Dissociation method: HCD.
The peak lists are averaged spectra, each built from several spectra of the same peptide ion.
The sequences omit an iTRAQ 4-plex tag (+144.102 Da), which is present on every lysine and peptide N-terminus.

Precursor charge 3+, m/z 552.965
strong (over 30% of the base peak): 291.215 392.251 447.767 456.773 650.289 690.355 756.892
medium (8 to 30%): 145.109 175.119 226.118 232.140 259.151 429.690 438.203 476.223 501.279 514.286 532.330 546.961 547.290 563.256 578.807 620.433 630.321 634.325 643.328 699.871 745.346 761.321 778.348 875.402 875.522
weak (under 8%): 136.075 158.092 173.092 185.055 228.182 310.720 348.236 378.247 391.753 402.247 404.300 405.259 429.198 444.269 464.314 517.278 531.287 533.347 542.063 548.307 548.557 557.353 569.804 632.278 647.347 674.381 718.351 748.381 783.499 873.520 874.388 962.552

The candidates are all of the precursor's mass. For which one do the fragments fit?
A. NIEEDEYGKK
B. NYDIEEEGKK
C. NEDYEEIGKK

NIEEDEYGKK, option A. b and y ions matched in the spectrum: 15 for A, 5 for B and 5 for C.

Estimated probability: 99%
Labelled peaks:
mz,ion
136.075,immonium Y
145.109,cleaved tag
259.151,b1
291.215,y1
310.720,y3 2+
392.251,y4 2+
447.767,y5-H2O 2+
456.773,y5 2+
501.279,b3
514.286,y6 2+
546.961,prec-H2O 3+
547.290,prec-NH3 3+
569.804,y7-H2O 2+
578.807,y7 2+
620.433,y3
630.321,b4
634.325,y8-H2O 2+
643.328,y8 2+
699.871,y9 2+
745.346,b5
783.499,y4
874.388,b6